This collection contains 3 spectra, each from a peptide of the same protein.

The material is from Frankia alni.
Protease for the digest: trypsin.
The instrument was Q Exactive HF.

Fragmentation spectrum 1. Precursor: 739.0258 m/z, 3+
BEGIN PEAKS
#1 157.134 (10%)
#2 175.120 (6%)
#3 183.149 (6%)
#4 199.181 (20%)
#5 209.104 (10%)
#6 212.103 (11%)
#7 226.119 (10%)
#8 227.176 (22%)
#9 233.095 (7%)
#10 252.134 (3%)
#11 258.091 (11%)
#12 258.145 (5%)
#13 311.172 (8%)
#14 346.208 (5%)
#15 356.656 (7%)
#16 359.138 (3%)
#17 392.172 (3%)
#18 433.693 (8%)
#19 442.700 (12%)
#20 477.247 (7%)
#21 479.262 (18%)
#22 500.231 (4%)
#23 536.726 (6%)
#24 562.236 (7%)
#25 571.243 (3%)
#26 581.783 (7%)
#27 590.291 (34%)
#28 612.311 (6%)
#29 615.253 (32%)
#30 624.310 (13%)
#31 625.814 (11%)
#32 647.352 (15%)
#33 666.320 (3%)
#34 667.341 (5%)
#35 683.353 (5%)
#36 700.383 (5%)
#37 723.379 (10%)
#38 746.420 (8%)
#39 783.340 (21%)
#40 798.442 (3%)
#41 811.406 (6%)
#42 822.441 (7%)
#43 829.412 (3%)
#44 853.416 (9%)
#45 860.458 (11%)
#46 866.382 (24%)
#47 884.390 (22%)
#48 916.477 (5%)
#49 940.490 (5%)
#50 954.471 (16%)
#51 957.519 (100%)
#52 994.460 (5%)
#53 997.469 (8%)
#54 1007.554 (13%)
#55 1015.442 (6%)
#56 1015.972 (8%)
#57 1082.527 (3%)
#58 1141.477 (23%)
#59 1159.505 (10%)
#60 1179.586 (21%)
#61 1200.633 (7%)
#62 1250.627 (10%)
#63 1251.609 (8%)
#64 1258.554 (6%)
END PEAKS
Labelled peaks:
209.104  b2
212.103  int PN
233.095  int TM
258.145  y2-NH3
311.172  int VPN
346.208  y3
356.656  b7++
392.172  b8++
433.693  b9-H2O++
442.700  b9++
477.247  y4
479.262  y9++
500.231  b5
536.726  b11++
571.243  b12-H2O++
615.253  b6
647.352  y6
746.420  y7
783.340  b8
860.458  y8
866.382  b9-H2O
884.390  b9
940.490  y9-NH3
957.519  y9
1015.442  b10
1141.477  b12-H2O
1159.505  b12
1200.633  y12
1258.554  b13
Match: AHGAYDPATMGSVPNVGLMAQK
Confidence: 99%
Next best: none found

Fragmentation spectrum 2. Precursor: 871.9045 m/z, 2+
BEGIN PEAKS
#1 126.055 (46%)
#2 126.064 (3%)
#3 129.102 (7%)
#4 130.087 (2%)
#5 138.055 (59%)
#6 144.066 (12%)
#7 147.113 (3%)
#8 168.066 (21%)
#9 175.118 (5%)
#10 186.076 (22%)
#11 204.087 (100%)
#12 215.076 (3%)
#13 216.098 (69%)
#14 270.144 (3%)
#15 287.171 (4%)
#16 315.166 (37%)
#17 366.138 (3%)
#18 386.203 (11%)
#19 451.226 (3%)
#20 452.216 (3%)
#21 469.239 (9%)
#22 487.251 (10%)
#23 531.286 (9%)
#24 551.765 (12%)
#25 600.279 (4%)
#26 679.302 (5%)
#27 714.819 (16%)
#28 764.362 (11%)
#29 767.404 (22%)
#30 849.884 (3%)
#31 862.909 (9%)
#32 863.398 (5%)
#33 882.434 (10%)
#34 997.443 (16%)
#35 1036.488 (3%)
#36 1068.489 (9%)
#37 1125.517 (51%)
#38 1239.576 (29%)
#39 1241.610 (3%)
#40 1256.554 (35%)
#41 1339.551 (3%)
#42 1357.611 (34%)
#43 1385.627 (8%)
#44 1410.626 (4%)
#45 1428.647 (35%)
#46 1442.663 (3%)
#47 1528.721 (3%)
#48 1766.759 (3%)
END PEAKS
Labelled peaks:
129.102  y1-H2O
130.087  y1-NH3
147.113  y1
216.098  b2
287.171  a3
315.166  b3
386.203  b4
469.239  b5-H2O
487.251  b5
600.279  b6-H2O
679.302  y12++
714.819  y13++
764.362  y14++
767.404  y6
862.909  precursor-H2O++
863.398  precursor-NH3++
882.434  y7
997.443  y8
1068.489  y9
1125.517  y10
1256.554  y11
1357.611  y12
1410.626  y13-H2O
1428.647  y13
Match: TNVATMGADDFRSTEK
Confidence: 99%
Next best: none found

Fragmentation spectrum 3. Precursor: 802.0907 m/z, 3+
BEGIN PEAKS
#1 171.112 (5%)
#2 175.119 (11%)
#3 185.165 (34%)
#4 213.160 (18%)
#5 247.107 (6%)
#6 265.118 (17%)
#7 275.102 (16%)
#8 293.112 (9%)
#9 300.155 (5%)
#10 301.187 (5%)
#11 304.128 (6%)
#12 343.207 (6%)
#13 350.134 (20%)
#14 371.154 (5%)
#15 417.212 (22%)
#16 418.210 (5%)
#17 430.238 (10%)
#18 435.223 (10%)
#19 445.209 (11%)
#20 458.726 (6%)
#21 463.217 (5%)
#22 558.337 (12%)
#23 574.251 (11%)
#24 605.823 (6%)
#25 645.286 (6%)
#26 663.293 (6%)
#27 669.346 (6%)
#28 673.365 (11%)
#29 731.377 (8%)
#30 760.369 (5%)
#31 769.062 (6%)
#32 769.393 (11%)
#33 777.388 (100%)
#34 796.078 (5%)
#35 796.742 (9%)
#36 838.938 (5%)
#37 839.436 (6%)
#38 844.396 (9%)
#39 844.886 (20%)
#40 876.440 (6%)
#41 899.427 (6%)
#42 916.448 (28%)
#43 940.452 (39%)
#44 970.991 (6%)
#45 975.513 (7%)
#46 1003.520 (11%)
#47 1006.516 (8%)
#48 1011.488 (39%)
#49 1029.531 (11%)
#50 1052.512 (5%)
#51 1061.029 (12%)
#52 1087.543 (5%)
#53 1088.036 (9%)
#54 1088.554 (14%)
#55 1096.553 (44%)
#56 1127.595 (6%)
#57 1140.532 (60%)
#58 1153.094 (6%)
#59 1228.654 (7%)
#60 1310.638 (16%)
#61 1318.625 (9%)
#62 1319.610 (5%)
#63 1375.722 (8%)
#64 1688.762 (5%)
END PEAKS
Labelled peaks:
175.119  y1
185.165  a2
213.160  b2
300.155  int LAD
343.207  y3
430.238  y4
458.726  y8++
558.337  y5
605.823  b12-H2O++
673.365  y6
769.062  y21+++
769.393  y21+++ isotope
796.078  precursor-H2O+++
838.938  y15++
839.436  y15++ isotope
899.427  y8-NH3
916.448  y8
1003.520  y18++
1029.531  y9
1052.512  y19-NH3++
1061.029  y19++
1087.543  y20-H2O++
1088.036  y20-NH3++
1096.553  y20++
1127.595  b11
1153.094  y21++
1228.654  b12
1375.722  b13
Match: VLADTLDRATATFLNEDKSPAR
Confidence: 99%
Next best: none found

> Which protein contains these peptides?
Isocitrate dehydrogenase [NADP] (icd, Q0RKL6).

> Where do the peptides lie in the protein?
TNVATMGADDFRSTEK (171-186), AHGAYDPATMGSVPNVGLMAQK (393-414), VLADTLDRATATFLNEDKSPAR (626-647).

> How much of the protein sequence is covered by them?
8% coverage, from 60 of 739 residues.